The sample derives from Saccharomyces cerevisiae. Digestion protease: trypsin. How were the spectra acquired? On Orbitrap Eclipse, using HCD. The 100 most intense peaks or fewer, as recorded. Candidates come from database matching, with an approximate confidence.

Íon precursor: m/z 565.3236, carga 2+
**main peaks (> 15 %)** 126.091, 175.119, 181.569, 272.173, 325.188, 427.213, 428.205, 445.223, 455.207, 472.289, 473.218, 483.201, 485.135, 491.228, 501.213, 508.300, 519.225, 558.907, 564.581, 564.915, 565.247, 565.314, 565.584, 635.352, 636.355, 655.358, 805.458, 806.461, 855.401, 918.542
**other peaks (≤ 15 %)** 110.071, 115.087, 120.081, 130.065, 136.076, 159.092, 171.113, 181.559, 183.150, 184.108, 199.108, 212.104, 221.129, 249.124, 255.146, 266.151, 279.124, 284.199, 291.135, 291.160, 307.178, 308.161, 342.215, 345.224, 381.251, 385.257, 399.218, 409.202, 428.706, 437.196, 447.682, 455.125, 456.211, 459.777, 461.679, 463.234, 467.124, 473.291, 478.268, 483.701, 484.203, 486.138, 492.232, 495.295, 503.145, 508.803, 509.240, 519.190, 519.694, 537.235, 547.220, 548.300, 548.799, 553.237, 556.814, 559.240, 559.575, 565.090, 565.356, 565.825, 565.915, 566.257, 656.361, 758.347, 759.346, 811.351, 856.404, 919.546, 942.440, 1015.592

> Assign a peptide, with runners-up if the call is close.
1) NPIK[Acetyl]YSLPR | almost certain

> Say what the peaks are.
805.458: y6
635.352: y5
126.091: immonium K(ac)-NH3
508.300: y8++
806.461: y6 isotope
472.289: y4
918.542: y7
175.119: y1
636.355: y5 isotope
272.173: y2
325.188: b3
508.803: y8++ isotope
919.546: y7 isotope
308.161: b3-NH3
136.076: immonium Y
381.251: int. PIK[Acetyl]
385.257: y3
212.104: b2
184.108: a2
255.146: y2-NH3
307.178: b3-H2O
556.814: p-NH3++
478.268: b8++
1015.592: y8
473.291: y4 isotope
495.295: b4
459.777: y7++